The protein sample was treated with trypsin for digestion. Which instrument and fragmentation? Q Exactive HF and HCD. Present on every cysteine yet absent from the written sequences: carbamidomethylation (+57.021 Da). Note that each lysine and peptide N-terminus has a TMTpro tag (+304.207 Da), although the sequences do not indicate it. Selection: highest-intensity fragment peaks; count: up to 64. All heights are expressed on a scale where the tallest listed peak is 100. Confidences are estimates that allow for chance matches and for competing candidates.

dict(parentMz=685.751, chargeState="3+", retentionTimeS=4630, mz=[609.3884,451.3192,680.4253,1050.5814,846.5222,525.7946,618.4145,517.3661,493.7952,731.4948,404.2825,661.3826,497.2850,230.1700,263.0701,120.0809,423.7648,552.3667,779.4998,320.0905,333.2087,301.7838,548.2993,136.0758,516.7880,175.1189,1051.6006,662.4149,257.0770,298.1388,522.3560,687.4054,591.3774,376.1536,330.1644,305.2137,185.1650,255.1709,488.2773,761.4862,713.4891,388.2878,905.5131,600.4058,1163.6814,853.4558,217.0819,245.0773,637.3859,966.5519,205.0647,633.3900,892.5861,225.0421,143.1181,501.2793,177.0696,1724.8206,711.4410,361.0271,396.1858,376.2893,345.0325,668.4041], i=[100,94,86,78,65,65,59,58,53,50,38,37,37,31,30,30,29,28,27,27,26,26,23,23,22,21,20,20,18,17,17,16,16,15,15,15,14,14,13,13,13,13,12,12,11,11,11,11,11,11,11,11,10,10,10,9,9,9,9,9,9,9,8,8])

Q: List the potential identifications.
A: {"VITLDM[Oxidation]GLLVAGTK": "almost certain, 99%"}

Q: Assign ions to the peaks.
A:
m/z 451.3192: y1
m/z 552.3667: y2
m/z 609.3884: y3
m/z 680.4253: y4
m/z 779.4998: y5
m/z 892.5861: y6
m/z 404.2825: b1
m/z 517.3661: b2
m/z 618.4145: b3
m/z 731.4948: b4
m/z 846.5222: b5
m/z 1050.5814: b7
m/z 591.3774: y3-H2O
m/z 662.4149: y4-H2O
m/z 761.4862: y5-H2O
m/z 600.4058: b3-H2O
m/z 713.4891: b4-H2O
m/z 376.2893: a1
m/z 177.0696: M[Oxidation]G-CO internal
m/z 205.0647: M[Oxidation]G internal
m/z 263.0701: DM[Oxidation] internal
m/z 320.0905: DM[Oxidation]G internal
m/z 330.1644: TLD internal
m/z 376.1536: LDM[Oxidation] internal
m/z 305.2137: whole tag

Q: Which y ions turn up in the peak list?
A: y1, y2, y3, y4, y5 and y6.

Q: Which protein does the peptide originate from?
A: Chaperone protein ClpC1, chloroplastic (CLPC1, Q9FI56), residues 333 to 346; the same sequence is also encoded elsewhere (other genes: 6).

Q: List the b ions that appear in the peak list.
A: b1, b2, b3, b4, b5 and b7.